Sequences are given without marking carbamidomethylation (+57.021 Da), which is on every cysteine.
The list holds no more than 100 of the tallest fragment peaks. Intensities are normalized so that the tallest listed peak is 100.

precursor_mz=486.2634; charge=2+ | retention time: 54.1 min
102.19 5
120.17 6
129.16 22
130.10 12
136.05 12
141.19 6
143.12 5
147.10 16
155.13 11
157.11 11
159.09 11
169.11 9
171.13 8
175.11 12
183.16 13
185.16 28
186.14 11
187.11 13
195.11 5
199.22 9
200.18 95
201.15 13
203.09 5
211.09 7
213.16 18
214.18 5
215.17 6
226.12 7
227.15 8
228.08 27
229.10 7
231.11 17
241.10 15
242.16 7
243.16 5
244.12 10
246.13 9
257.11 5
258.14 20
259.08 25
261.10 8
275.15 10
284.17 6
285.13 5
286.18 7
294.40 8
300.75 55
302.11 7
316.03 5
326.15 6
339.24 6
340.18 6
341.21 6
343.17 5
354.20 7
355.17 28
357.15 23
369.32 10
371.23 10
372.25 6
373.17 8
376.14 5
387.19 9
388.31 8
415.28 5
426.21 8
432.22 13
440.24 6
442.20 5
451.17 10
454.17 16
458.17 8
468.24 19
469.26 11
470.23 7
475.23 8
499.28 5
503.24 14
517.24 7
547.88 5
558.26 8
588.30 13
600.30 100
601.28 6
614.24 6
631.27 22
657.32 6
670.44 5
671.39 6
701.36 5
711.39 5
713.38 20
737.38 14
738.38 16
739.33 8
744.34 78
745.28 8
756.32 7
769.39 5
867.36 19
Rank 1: EELPAWVK (very strong, 99%)
Chemical formula: C46H70N10O13 | Matched intensity: 29% | Bond coverage: 6 of 7 | Protein: Uncharacterized protein (SPN3US_0232, G5DEX5) | Position in protein: 226-233 | Residues the ladder does not order: none
Interpreted peaks:
- y1, 147.10
- Imm-W, 159.09
- y2-18, 228.08
- a2, 231.11
- b2-18, 241.10
- y2, 246.13
- b2, 259.08
- y5^2+, 300.75
- b3-18, 354.20
- y6^2+, 357.15
- y3-17, 415.28
- y3, 432.22
- b4-18, 451.17
- y4, 503.24
- y5, 600.30
- y5 isotope, 601.28
- y6, 713.38

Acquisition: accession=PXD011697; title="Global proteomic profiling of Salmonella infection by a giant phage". The biological source of the sample is Salmonella phage SPN3US. The study asks whether mass spectrometry can characterise the proteome of the giant Salmonella phage SPN3US during liquid infection of Salmonella Typhimurium. Cultures were infected with phage or mock-infected with buffer and sampled at several time points after infection. Whole-cell proteins were separated by SDS-PAGE and each lane was cut into slices for LC-MS/MS. The proteins had been digested by trypsin. Measured on Orbitrap Fusion Lumos. Low-resolution MS/MS; allow 0.5 m/z on fragment masses.